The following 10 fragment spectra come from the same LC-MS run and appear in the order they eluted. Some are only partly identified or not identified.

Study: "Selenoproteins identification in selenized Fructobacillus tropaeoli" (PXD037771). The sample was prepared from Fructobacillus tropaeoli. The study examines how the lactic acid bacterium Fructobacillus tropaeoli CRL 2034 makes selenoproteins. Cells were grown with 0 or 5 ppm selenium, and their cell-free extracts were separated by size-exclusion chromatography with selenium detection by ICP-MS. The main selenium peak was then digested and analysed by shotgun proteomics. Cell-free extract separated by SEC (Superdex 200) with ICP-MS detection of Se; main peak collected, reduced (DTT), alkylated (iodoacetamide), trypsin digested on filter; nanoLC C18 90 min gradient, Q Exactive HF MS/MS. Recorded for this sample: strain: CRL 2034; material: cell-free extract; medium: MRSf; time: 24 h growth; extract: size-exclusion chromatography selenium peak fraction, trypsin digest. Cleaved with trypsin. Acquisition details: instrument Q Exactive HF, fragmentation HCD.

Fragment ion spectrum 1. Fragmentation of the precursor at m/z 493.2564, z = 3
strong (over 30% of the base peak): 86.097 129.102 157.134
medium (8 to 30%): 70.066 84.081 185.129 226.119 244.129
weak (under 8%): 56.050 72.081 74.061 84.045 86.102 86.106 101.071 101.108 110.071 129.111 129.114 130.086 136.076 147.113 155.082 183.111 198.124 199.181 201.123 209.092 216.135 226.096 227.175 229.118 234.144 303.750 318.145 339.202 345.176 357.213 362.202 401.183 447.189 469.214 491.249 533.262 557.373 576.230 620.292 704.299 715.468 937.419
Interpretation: ALLDKPGYEEQSK
Confidence in the match: 99%
Lower-ranked matches: none close
Formula: C65H104N16O23; Order not shown by the fragments: A1-L2, L3-D4, P6-Y8
Peaks accounted for: immonium L/I at 86.10, a2 at 157.13, y1-H2O at 129.10, immonium K-NH3 at 84.08, b2 at 185.13, DK internal at 244.13, immonium P at 70.07, y1 at 147.11, y2 at 234.14, LL-CO internal at 199.18, y1-NH3 at 130.09, y1^2 at 74.06, y9^2 at 533.26, y8 at 937.42, b7-H2O^2 at 339.20, LD-CO internal at 201.12, immonium K at 101.11, PGYE internal at 447.19, y8^2 at 469.21, immonium Y at 136.08, y4 at 491.25, y3-NH3 at 345.18, immonium Q at 101.07, immonium E-H2O at 84.05, PG internal at 155.08, LD internal at 229.12, PGYEE internal at 576.23, y3 at 362.20, y5 at 620.29, y2-H2O at 216.14, PGY internal at 318.15, LL internal at 227.18, LDK internal at 357.21

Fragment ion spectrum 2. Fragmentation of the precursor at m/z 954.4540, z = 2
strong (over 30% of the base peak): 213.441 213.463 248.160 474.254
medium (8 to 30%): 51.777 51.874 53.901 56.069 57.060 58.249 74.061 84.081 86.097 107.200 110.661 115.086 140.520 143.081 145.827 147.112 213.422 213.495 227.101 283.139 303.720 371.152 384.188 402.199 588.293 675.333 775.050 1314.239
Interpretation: AATGTEMNTGSVISNPETK
Confidence in the match: 90%
Lower-ranked matches: none close
Formula: C77H130N22O32S; Order not shown by the fragments: T3-T5, E6-I13, P16-E17
Peaks accounted for: y4 at 474.25, y2 at 248.16, y6 at 675.33, b5-H2O at 384.19, y1 at 147.11, immonium T at 74.06, b4-H2O at 283.14, b2 at 143.08, b5 at 402.20, y5 at 588.29, immonium K-NH3 at 84.08, immonium L/I at 86.10, a2 at 115.09

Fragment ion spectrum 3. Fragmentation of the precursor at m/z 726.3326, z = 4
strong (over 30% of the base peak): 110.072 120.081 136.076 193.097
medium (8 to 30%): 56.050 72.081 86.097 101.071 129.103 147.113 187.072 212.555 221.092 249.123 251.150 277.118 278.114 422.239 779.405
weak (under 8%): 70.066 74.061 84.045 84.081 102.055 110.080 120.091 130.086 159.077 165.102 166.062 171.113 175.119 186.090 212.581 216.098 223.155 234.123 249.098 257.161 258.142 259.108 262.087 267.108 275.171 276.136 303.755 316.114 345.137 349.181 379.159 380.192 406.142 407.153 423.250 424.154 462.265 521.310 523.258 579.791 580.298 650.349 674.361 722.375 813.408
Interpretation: GYGEEFQ[Deamidated]HSTGHGAGLDIHEGPYLSSR
Confidence in the match: 45%
Lower-ranked matches: GYGEEFQHSTGHGAGLDIHEGPYLSSR with an M+1 precursor - 40%
The extra dalton could be deamidation or an isotope peak.
Peaks accounted for under the best match: a2 at 193.10, immonium H at 110.07, immonium Y at 136.08, immonium F at 120.08, immonium L/I at 86.10, EF-CO internal at 249.12, b2 at 221.09, EF internal at 277.12, GE internal at 187.07, b3 at 278.11, IH internal at 251.15, y7 at 779.41, GEE internal at 316.11, immonium E at 102.06, immonium P at 70.07, y1 at 175.12, y9^2 at 523.26, immonium E-H2O at 84.05, TG internal at 159.08, y10^2 iso1 at 580.30, y10^2 at 579.79, IHE internal at 380.19, y6 at 722.38, Q[Deamidated]H internal at 267.11, y3 at 349.18, y4 at 462.27, GL internal at 171.11, a4 at 379.16, IH-CO internal at 223.16, EF-H2O internal at 259.11, b4 at 407.15, immonium T at 74.06

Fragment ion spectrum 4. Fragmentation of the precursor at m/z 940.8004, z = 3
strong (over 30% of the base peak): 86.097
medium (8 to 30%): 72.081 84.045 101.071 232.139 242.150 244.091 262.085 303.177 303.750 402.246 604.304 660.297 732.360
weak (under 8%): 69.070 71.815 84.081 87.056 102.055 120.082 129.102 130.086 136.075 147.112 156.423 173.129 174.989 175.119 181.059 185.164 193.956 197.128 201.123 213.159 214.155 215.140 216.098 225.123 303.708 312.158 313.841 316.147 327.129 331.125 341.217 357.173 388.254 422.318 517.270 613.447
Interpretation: ISSYHGGVTSSNEIQLVTDVQSDVAGR with an M+1 precursor
Confidence in the match: 90%
Lower-ranked matches: none close
Formula: C118H191N35O45; Order not shown by the fragments: I1-S2, S3-E13, I14-V20
Peaks accounted for: immonium L/I at 86.10, immonium V at 72.08, IQ internal at 242.15, immonium Q at 101.07, immonium E-H2O at 84.05, y6 at 604.30, y4 at 402.25, y2 at 232.14, y3 at 303.18, y7 at 732.36, b13^2 at 660.30, NE internal at 244.09, IQ-CO internal at 214.16, LV-CO internal at 185.16, immonium E at 102.06, b2 at 201.12, immonium Y at 136.08, y5 at 517.27, immonium N at 87.06, LV internal at 213.16, QLV internal at 341.22, SNE internal at 331.13, a2 at 173.13, QS internal at 216.10, y1 at 175.12

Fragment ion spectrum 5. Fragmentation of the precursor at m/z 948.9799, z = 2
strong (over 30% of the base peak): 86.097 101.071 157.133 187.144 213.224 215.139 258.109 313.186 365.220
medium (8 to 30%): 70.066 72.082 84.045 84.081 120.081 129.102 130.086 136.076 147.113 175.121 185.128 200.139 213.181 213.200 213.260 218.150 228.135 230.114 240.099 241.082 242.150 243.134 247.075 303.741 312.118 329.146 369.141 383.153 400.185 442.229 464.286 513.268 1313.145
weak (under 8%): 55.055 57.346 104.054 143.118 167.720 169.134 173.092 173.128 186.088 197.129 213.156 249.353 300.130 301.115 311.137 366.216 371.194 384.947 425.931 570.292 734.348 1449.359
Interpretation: ALQEAGIDYDDQLVFAK with an M+1 precursor
Confidence in the match: 90%
Lower-ranked matches: none close
Formula: C85H130N20O29; Order not shown by the fragments: A1-L2, I7-L13
Peaks accounted for: immonium Q at 101.07, immonium L/I at 86.10, a2 at 157.13, EAG internal at 258.11, y3 at 365.22, b3 at 313.19, y1 at 147.11, immonium E-H2O at 84.05, b2 at 185.13, y1-H2O at 129.10, b4 at 442.23, QEA internal at 329.15, y4 at 464.29, immonium F at 120.08, y2 at 218.15, immonium V at 72.08, immonium K-NH3 at 84.08, AGI internal at 242.15, b5 at 513.27, y1-NH3 at 130.09, immonium Y at 136.08, y2-H2O at 200.14, EAG-H2O internal at 240.10, LQE internal at 371.19, b6 at 570.29, QEA-H2O internal at 311.14

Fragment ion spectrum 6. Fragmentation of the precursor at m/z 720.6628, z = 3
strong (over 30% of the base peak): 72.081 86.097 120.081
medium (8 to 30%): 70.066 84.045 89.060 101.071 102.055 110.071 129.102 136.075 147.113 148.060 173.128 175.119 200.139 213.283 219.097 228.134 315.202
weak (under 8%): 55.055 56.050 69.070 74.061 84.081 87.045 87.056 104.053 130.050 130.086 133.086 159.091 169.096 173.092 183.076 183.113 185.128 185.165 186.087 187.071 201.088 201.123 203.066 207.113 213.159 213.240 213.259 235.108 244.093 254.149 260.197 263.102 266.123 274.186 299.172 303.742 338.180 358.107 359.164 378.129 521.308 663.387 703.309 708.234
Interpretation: unidentified

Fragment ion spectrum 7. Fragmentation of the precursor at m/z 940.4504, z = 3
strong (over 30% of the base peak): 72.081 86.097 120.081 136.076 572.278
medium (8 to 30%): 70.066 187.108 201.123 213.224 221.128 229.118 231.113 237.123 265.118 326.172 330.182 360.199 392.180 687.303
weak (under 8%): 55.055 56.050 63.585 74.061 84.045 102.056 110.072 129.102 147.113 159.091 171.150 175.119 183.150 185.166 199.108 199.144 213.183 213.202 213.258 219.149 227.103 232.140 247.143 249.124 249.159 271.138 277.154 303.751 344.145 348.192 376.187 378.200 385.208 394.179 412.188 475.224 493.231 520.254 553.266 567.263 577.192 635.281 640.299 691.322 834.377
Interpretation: VEDPGHVEGNVVFTYLDIFDPDQGR with an M+1 precursor
Confidence in the match: 90%
Lower-ranked matches: none close
Formula: C126H184N32O42; Order not shown by the fragments: V1-E2, P4-H6, V7-V11, V12-I18
Peaks accounted for: immonium V at 72.08, y5 at 572.28, immonium L/I at 86.10, immonium F at 120.08, immonium Y at 136.08, y3 at 360.20, TY-CO internal at 237.12, y6 at 687.30, b2 at 229.12, YLD internal at 392.18, FT-H2O internal at 231.11, immonium P at 70.07, a2 at 201.12, TY internal at 265.12, VFT-H2O internal at 330.18, FT-CO internal at 221.13, y2 at 232.14, FT internal at 249.12, TYLD internal at 493.23, FTY-H2O internal at 394.18, y1 at 175.12, y7 at 834.38, VF internal at 247.14, b3 at 344.15, VF-CO internal at 219.15, YL-CO internal at 249.16, y4 at 475.22, YL internal at 277.15, VV internal at 199.14, b11^2 at 567.26, immonium T at 74.06, GNV internal at 271.14, immonium E at 102.06, VV-CO internal at 171.15, PGHVE internal at 520.25, FTY internal at 412.19, immonium E-H2O at 84.05, b6 at 635.28, DIF internal at 376.19, immonium H at 110.07, TYL internal at 378.20, VFT internal at 348.19

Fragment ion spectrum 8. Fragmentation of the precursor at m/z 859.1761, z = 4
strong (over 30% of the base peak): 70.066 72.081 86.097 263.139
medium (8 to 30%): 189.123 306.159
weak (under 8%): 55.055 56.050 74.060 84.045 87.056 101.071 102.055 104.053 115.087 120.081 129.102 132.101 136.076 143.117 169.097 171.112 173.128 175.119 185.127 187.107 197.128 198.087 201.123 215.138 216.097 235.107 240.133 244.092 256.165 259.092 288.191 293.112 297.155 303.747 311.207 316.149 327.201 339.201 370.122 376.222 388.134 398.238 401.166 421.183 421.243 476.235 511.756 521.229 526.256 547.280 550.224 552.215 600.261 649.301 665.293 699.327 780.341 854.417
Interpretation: LLGHMTSNPAAVSQYAALAALTVDQQMVEDMR with an M+2 precursor
Confidence in the match: 90%
Lower-ranked matches: none close
Formula: C146H239N41O48S3; Order not shown by the fragments: L1-N8, V12-Q26
Peaks accounted for: immonium P at 70.07, immonium V at 72.08, immonium L/I at 86.10, y2 at 306.16, y1 at 175.12, y3 at 421.18, immonium Q at 101.07, immonium E at 102.06, immonium E-H2O at 84.05, SQ internal at 216.10, LG-CO internal at 143.12, y4 at 550.22, y5 at 649.30, immonium Y at 136.08, PAAV internal at 339.20, PAA internal at 240.13, TV-CO internal at 173.13, AAL internal at 256.17, DQ internal at 244.09, AL internal at 185.13, PA internal at 169.10, LT-H2O internal at 197.13, LG internal at 171.11, TV internal at 201.12, y5-H2O^2 at 316.15, AALA internal at 327.20, immonium T at 74.06, immonium N at 87.06, immonium M at 104.05, SQ-H2O internal at 198.09, YA internal at 235.11, b10^2 at 511.76, b9^2 at 476.24, VS internal at 187.11, y6 at 780.34, LT internal at 215.14, b11^2 at 547.28, b8 at 854.42

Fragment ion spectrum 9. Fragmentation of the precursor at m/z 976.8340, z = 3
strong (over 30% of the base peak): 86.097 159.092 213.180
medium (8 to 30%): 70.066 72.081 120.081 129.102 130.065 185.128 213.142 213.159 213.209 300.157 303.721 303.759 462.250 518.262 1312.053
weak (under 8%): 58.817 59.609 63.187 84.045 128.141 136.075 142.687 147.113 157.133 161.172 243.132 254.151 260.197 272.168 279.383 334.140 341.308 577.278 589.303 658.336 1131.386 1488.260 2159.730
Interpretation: LADFALARPDGPEWLASLAGDLADSDLK with an M+1 precursor
Confidence in the match: 90%
Lower-ranked matches: none close
Formula: C131H203N33O43; Order not shown by the fragments: L1-A2, F4-A5, L6-A23, S25-D26
Peaks accounted for: immonium L/I at 86.10, immonium W at 159.09, b2 at 185.13, b5 at 518.26, immonium P at 70.07, y1-H2O at 129.10, immonium F at 120.08, b3 at 300.16, y4 at 462.25, y2 at 260.20, y1 at 147.11, y5 at 577.28, a2 at 157.13, ADF internal at 334.14, immonium E-H2O at 84.05

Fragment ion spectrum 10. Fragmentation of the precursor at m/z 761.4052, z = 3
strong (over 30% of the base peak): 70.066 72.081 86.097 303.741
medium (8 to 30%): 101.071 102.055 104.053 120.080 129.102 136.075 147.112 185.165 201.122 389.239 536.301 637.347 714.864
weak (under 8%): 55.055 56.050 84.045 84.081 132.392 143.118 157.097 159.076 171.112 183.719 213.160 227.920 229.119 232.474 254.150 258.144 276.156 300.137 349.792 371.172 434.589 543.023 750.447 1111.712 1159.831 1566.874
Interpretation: ASLYNAQPMAAVEALITFLEK with an M+2 precursor
Confidence in the match: 90%
Lower-ranked matches: none close
Formula: C104H166N24O31S; Order not shown by the fragments: A1-S2, L3-L15
Peaks accounted for: immonium L/I at 86.10, immonium V at 72.08, immonium P at 70.07, y5 at 637.35, immonium E at 102.06, immonium F at 120.08, immonium Q at 101.07, immonium Y at 136.08, y4 at 536.30, y1 at 147.11, y1-H2O at 129.10, immonium M at 104.05, y3 at 389.24, SL internal at 201.12, immonium E-H2O at 84.05, VE internal at 229.12, y6 at 750.45, immonium K-NH3 at 84.08, b3-H2O at 254.15, y2-H2O at 258.14, AV-CO internal at 143.12, PMAA internal at 371.17, b2 at 159.08, AV internal at 171.11, PMA internal at 300.14, y2 at 276.16